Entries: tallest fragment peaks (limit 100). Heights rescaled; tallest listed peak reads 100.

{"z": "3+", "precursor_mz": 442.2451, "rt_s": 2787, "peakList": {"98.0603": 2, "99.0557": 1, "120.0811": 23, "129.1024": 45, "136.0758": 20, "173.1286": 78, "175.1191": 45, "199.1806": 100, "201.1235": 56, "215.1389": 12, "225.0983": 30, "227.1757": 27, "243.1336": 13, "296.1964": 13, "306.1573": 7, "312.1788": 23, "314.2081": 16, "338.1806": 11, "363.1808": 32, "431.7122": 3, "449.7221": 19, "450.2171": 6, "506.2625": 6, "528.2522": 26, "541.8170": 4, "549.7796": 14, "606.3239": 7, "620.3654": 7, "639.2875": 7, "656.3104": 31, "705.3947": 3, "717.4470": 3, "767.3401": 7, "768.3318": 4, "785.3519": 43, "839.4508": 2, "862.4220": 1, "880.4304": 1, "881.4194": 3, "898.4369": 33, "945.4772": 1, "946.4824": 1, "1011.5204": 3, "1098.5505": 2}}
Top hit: LLSLLEQSEHR
Match probability: 0.99
Modified residues: none; Molecular formula: C57H97N17O19; Theoretical neutral mass: 1323.7147 Da; Precursor mass error: -0.9 ppm; Bonds covered: 9 of 10; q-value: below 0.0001; Taxon: Mus musculus
Fragment ions: internal-LS-CO 173.1286 | y(1) 175.1191 | a(2) 199.1806 | internal-LS 201.1235 | internal-LE-CO 215.1389 | b(2) 227.1757 | internal-LE 243.1336 | b(3)-H2O 296.1964 | y(2) 312.1788 | b(3) 314.2081 | y(7)(2+) 449.7221 | y(8)(2+) 506.2625 | y(4) 528.2522 | y(9)(2+) 549.7796 | y(10)(2+) 606.3239 | y(5)-NH3 639.2875 | y(5) 656.3104 | y(6)-H2O 767.3401 | y(6)-NH3 768.3318 | y(6) 785.3519 | y(7)-H2O 880.4304 | y(7)-NH3 881.4194 | y(7) 898.4369 | y(8) 1011.5204 | y(9) 1098.5505

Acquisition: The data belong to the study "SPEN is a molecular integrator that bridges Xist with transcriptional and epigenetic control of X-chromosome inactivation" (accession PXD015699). The sample originates from Mus musculus. Experimental condition: material: nuclear extract; extract: GFP-trap immunoprecipitate. Peptides were produced with trypsin as the protease. MS/MS on Q Exactive HF-X, fragmentation by HCD.